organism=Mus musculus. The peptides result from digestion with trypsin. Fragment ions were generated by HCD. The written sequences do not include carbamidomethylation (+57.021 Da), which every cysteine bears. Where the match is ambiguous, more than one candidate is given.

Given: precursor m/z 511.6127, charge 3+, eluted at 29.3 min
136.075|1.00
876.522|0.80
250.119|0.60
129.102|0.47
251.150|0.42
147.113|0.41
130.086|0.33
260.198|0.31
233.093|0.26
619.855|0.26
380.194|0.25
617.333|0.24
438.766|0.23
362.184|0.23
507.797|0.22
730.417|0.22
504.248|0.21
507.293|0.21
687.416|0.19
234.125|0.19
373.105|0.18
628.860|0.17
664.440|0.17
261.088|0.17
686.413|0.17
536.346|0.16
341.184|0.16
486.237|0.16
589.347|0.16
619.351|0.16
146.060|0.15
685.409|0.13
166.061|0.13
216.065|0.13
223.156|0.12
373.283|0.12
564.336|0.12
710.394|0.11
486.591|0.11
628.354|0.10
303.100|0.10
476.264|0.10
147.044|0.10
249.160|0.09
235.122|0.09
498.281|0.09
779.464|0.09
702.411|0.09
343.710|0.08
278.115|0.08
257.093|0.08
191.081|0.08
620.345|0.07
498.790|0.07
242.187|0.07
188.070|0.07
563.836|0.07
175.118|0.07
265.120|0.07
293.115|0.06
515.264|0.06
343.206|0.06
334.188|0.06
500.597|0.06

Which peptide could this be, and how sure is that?
NYELHPDKYILK
Estimated confidence: 0.99

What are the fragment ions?
147.113 y(1)+; 260.198 y(2)+; 373.283 y(3)+; 536.346 y(4)+; 664.440 y(5)+; 779.464 y(6)+; 876.522 y(7)+; 438.766 y(7)++; 507.293 y(8)++; 563.836 y(9)++; 628.354 y(10)++; 278.115 b(2)+; 129.102 y(1)-H2O+; 130.086 y(1)-NH3+; 242.187 y(2)-H2O+; 619.351 y(10)-H2O++; 261.088 b(2)-NH3+; 250.119 a(2)+; 223.156 int LH-CO; 235.122 int HP; 251.150 int LH; 265.120 int YE-CO; 293.115 int YE; 341.184 int PDK; 362.184 int ELH-H2O; 380.194 int ELH; 504.248 int PDKY; 617.333 int PDKYI; 730.417 int PDKYIL; 136.075 imm(Y); 507.797 y(8)++ iso1

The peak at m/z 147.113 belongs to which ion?
The peak at m/z 147.113 is the ion y(1)+, which here means the last residue (K), charge 1+.